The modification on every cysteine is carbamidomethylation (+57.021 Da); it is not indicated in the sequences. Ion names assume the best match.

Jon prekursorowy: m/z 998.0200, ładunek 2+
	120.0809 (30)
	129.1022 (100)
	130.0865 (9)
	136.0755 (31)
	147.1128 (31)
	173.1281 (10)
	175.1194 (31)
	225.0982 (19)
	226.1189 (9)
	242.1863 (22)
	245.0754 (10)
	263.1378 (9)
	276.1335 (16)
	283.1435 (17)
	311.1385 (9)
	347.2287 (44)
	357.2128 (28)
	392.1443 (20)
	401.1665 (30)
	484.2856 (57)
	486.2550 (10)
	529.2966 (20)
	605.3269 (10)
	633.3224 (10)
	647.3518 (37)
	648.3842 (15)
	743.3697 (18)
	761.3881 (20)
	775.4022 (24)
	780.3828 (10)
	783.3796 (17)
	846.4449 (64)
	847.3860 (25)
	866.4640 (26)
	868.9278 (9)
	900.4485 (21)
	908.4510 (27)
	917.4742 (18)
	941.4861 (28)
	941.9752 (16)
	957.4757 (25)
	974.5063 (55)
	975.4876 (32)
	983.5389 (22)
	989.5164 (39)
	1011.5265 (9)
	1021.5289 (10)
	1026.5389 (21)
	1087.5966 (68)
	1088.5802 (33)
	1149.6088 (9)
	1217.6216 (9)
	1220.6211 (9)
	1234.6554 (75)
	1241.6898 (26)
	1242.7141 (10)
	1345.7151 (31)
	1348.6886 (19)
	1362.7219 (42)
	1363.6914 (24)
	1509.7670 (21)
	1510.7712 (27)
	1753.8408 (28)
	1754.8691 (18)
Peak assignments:
147.1128: y1 +K
347.2287: y3 +SL
484.2856: y4 +H
647.3518: y5 +Y
775.4022: y6 +Q
846.4449: y7 +A
974.5063: y8 +Q
1087.5966: y9 +L
1234.6554: y10 +F
1362.7219: y11 +Q
1509.7670: y12 +F
1753.8408: y14 +DE
941.4861: y15^2 +K
242.1863: b2 +IK
357.2128: b3 +D
486.2550: b4 +E
633.3224: b5 +F
761.3881: b6 +Q
908.4510: b7 +F
1021.5289: b8 +L
1149.6088: b9 +Q
1220.6211: b10 +A
1348.6886: b11 +Q
129.1022: y1-H2O
130.0865: y1-NH3
957.4757: y8-NH3
1217.6216: y10-NH3
868.9278: y14-NH3^2
743.3697: b6-H2O
605.3269: a5
989.5164: prec-NH3^2
225.0982: HS internal
245.0754: DE internal
276.1335: FQ internal
392.1443: DEF internal
120.0809: Imm-F
136.0755: Imm-Y
1510.7712: y12 M+1
Potential peptides:
#1 IKDEFQFLQAQYHSLK	near certain
Modified residues: none; Formula: C93H139N23O26; Theoretical neutral mass: 1994.0262 Da; Intensity explained: 69%; Backbone bonds with an ion: 14 of 15; Protein: Transducin-like enhancer protein 3 (TLE3, Q04726); Position in protein: 29-44; Taxon: Homo sapiens; Residues the ladder does not order: S14-L15

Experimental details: In terms of species, the sample is from Homo sapiens. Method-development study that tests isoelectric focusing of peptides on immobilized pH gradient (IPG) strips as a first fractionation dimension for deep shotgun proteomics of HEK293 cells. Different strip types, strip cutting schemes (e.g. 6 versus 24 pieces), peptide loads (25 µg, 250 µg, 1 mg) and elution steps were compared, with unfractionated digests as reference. Sample conditions: run type: fraction series; strain: HEK293; material: cells; dose: 250 µg peptide; fraction: 06. Cleavage enzyme: trypsin. Method used for fragmentation: HCD.